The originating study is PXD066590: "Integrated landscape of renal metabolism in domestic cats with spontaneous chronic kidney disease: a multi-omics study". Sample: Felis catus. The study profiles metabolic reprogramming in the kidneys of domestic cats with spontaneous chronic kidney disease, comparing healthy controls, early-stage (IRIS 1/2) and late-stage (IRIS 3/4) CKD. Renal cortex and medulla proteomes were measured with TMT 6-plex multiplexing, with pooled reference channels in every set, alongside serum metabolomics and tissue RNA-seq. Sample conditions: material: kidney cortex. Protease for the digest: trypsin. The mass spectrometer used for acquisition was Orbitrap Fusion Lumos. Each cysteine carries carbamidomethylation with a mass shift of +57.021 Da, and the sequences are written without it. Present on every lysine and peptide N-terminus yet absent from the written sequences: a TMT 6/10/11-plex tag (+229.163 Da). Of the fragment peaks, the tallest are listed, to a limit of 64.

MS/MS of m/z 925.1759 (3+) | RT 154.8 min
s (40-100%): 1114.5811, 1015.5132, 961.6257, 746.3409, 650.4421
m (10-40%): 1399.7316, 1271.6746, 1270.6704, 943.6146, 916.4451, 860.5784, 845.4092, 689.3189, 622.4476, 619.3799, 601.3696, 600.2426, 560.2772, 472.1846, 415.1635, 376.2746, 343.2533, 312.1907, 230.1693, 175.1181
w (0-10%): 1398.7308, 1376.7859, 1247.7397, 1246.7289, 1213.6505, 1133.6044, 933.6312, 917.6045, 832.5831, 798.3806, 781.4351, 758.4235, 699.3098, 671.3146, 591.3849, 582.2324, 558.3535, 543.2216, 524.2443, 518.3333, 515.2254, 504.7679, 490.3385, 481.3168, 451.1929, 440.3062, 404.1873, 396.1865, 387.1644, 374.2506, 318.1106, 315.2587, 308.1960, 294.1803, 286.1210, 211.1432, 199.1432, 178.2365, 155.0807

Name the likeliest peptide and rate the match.
* LPPLPLTPGMEGAGVVVAVGEGVNDR | 0.99

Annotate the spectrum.
155.0807: int. PG | 175.1181: y1 | 199.1432: int. VV | 211.1432: int. PL | 230.1693: whole tag | 286.1210: int. PGM | 294.1803: int. PLT-H2O | 308.1960: int. PPL | 312.1907: int. PLT | 315.2587: a1 | 318.1106: int. GME | 343.2533: b1 | 387.1644: y3-NH3 | 404.1873: y3 | 415.1635: int. PGME | 440.3062: b2 | 472.1846: int. PGMEG | 518.3333: int. PPLPL | 543.2216: int. PGMEGA | 560.2772: y5 | 619.3799: int. PPLPLT | 622.4476: a4 | 650.4421: b4 | 671.3146: y6-H2O | 689.3189: y6 | 746.3409: y7 | 832.5831: a6 | 845.4092: y8 | 860.5784: b6 | 916.4451: y9 | 933.6312: a7 | 943.6146: b7-H2O | 961.6257: b7 | 1015.5132: y10 | 1114.5811: y11 | 1213.6505: y12 | 1246.7289: b10 | 1247.7397: b10 iso1 | 1270.6704: y13 | 1271.6746: y13 iso1 | 1398.7308: y15 | 1399.7316: y15 iso1

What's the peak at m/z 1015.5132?
For m/z 1015.5132, the assignment is y10: the last 10 residues (VAVGEGVNDR), charge 1+.

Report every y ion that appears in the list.
y1, y3, y5, y6, y7, y8, y9, y10, y11, y12, y13 and y15.

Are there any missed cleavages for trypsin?
No missed cleavages.